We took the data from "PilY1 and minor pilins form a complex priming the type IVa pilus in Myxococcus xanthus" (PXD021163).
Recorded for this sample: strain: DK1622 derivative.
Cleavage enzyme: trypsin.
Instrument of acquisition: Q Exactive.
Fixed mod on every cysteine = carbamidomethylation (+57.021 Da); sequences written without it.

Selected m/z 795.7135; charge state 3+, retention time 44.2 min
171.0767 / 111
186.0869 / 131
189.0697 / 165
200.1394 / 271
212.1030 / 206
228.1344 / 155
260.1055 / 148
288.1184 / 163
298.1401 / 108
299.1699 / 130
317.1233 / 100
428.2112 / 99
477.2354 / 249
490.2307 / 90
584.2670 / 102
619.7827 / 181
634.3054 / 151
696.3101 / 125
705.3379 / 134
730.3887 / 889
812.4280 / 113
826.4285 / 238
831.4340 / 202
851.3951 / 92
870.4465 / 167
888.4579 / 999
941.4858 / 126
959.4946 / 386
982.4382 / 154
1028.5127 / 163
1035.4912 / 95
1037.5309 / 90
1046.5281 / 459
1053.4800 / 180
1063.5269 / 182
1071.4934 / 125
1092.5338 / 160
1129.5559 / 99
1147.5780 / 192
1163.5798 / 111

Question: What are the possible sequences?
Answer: GMAGPGPQGSAAANATSAGTPRPPTY, almost certain

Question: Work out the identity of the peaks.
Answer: 477.2354 is y_4 | 730.3887 is y_6 | 831.4340 is y_7 | 888.4579 is y_8 | 959.4946 is y_9 | 1046.5281 is y_10 | 1147.5780 is y_11 | 1063.5269 is y_23^2 | 189.0697 is b_2 | 260.1055 is b_3 | 317.1233 is b_4 | 696.3101 is b_8 | 982.4382 is b_12 | 1053.4800 is b_13 | 870.4465 is y_8-18 | 941.4858 is y_9-18 | 1028.5127 is y_10-18 | 1129.5559 is y_11-18 | 186.0869 is internal QG | 212.1030 is internal GPG

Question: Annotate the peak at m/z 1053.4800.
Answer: The peak at m/z 1053.4800 is b_13: the first 13 residues (GMAGPGPQGSAAA), charge 1+.

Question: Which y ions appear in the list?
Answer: y4, y6, y7, y8, y9, y10, y11 and y23.

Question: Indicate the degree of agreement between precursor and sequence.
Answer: Calculation gives m/z 795.7132, hence an error of +0.3 ppm.

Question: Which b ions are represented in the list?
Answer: b2, b3, b4, b8, b12 and b13.